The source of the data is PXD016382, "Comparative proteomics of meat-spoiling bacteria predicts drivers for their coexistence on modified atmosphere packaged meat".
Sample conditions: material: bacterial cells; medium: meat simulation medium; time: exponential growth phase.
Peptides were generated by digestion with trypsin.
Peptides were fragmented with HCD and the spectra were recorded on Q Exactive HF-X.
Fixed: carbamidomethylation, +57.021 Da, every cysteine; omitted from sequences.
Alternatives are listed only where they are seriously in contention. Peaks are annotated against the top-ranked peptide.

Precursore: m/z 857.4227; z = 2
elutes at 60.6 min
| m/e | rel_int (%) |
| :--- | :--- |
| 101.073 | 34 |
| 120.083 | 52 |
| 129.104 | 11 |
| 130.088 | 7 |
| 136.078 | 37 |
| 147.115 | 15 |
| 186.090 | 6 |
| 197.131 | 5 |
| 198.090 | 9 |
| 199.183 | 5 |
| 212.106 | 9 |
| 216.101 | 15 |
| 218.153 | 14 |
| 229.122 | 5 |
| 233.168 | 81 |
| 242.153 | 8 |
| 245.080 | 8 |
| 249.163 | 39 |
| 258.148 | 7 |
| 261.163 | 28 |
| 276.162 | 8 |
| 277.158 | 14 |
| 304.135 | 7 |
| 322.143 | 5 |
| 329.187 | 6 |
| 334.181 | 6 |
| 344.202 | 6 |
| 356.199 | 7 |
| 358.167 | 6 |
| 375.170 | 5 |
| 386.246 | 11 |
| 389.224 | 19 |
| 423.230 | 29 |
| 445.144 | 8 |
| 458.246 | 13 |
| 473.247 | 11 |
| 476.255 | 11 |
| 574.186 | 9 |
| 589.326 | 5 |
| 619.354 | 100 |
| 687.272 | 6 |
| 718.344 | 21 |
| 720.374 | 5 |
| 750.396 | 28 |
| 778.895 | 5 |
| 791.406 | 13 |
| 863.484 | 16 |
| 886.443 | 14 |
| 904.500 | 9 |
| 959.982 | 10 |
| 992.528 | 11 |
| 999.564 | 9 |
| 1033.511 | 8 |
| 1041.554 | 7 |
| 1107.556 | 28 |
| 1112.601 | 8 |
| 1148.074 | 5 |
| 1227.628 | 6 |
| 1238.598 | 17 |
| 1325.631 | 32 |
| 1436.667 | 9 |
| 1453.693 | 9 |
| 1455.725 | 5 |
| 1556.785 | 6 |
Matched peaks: y1 at 147.115, y2 at 276.162, y3 at 423.230, y5 at 619.354, y6 at 750.396, y7 at 863.484, y8 at 992.528, y9 at 1107.556, y10 at 1238.598, y11 at 1325.631, y12 at 1453.693, b2 at 261.163, b3 at 389.224, b4 at 476.255, y1-H2O at 129.104, y1-NH3 at 130.088, y2-H2O at 258.148, y12-NH3 at 1436.667, y12-H2O++ at 718.344, b4-H2O at 458.246, a2 at 233.168, int. PV at 197.131, int. QS-H2O at 198.090, int. QS at 216.101, int. IQ at 242.153, int. DE at 245.080, int. IQS at 329.187, int. PVF at 344.202, int. DEL at 358.167, int. PVFE at 473.247, Imm-Q at 101.073, Imm-F at 120.083
Rank 1: FIQSMDELMPVFEK (prob. 90%)
Mods: none
Theoretical neutral mass: 1712.8154 Da
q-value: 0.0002
Precursor neutral mass: 1712.831 Da
Residues the ladder does not order: F1-I2, P10-V11
Likely also present: IYGTAFFSQTDLDAHLAMLEEAK (3+), giving y2 at 218.153, b2 at 277.158, b3 at 334.181, y5 at 589.326, y6 at 720.374, y7 at 791.406, y8 at 904.500, y9 at 1041.554, y11 at 1227.628, y14 at 1556.785